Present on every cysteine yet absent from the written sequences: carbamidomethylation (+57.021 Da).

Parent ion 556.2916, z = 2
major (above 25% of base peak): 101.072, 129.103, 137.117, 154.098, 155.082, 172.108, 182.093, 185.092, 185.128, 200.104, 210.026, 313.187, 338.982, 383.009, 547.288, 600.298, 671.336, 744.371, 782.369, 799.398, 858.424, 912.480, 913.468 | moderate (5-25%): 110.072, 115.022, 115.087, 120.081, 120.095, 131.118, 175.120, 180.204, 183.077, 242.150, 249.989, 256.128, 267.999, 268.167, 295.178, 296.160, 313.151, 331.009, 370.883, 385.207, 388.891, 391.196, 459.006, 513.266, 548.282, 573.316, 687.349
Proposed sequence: QALQASQAER[Label:13C(6)15N(4)] - 99%
Modified residues: a heavy SILAC label on R10
Elemental formula: C38[13C]6H76N12[15N]4O17
Bond coverage: 7 of 9
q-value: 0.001
Protein: Cingulin (CGN, Q9P2M7)
Neutral mass: 1110.569 Da
Residues whose order the peaks leave open: Q1-A2, A8-E9
Ion assignments:
ion	m/z
y(6)+	671.34
p-H2O++	547.29
y(7)+	799.40
y(5)+	600.30
b(2)+	200.10
y(8)+	912.48
b(2)-H2O+	182.09
y(1)+	185.13
a(2)+	172.11
b(3)+	313.19
a(1)+	101.07
y(7)-NH3+	782.37
y(3)+	385.21
b(3)-NH3+	296.16
internal LQ	242.15
y(7)-H2O++	391.20
b(3)-H2O+	295.18
y(4)+	513.27
b(2)-NH3+	183.08

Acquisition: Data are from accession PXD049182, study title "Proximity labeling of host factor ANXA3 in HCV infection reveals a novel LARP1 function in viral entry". SILAC-labeled Huh7.5 cells, biotin labeling, streptavidin pull-down of mixed light/heavy lysates, SDS-PAGE and in-gel trypsin digestion; nanoAcquity C18 60 min gradient, Q Exactive DDA top15 HCD. Sample details: organism: Homo sapiens; hepatitis C virus; strain: Huh7.5; material: cell lysate streptavidin pull-down; extract: biotinylated proteins, streptavidin enrichment, in-gel trypsin digest. Enzyme: trypsin. Fragment spectra were generated by HCD and measured on Q Exactive.